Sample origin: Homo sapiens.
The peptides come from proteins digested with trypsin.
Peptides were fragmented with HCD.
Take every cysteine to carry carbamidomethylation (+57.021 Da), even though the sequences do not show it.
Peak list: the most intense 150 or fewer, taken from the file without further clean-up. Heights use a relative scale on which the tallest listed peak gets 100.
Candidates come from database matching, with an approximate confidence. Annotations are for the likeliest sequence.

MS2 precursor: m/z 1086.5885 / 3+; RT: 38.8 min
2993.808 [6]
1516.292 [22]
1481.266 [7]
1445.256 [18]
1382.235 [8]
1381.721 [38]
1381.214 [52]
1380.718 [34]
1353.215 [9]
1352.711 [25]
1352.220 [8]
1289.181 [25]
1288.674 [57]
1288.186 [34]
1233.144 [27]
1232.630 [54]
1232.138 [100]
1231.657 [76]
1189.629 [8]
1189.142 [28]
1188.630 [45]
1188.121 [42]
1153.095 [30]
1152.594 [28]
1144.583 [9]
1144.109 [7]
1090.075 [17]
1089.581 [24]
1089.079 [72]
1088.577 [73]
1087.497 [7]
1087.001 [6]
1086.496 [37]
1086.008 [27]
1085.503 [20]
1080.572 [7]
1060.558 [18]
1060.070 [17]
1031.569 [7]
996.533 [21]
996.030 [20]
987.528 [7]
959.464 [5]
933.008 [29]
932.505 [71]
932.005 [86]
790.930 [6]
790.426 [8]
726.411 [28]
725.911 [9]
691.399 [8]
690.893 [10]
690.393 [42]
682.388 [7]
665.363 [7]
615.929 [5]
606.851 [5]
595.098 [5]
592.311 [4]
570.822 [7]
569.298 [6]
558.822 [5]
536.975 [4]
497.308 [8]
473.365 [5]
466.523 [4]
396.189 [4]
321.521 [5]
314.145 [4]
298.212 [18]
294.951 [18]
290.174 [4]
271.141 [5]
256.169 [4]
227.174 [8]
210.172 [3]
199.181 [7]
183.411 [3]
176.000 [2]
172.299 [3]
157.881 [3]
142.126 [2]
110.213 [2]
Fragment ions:
790.426 y7
570.822 y10^2
690.393 y13^2
725.911 y14^2
932.005 y18^2
996.030 y19^2
1031.569 y20^2
1060.070 y21^2
1088.577 y22^2
1152.594 y23^2
1188.121 y24^2
1231.657 y25^2
1288.186 y26^2
1352.220 y27^2
1380.718 y28^2
227.174 b2
298.212 b3
497.308 b5
682.388 b7
987.528 y19-17^2
1144.109 y23-17^2
665.363 b7-17
199.181 a2
1080.572 prec-17^3
271.141 int AAQ
314.145 int QGQ
690.893 y13^2 M+1
691.399 y13^2 M+2
726.411 y14^2 M+1
932.505 y18^2 M+1
933.008 y18^2 M+2
996.533 y19^2 M+1
1089.079 y22^2 M+1
1089.581 y22^2 M+2
1090.075 y22^2 M+3
1153.095 y23^2 M+1
1188.630 y24^2 M+1
1352.711 y27^2 M+1
1353.215 y27^2 M+2
1381.214 y28^2 M+1
1381.721 y28^2 M+2
1382.235 y28^2 M+3
Proposed peptide: ILAAQGQLSAQGGAQPSVEAPAAPRPTATQLTR selected as M+1 [highly likely]
Mods: none
Share of listed intensity explained: 65%
Backbone bonds with an ion: 17 of 32
Protein's organism: Homo sapiens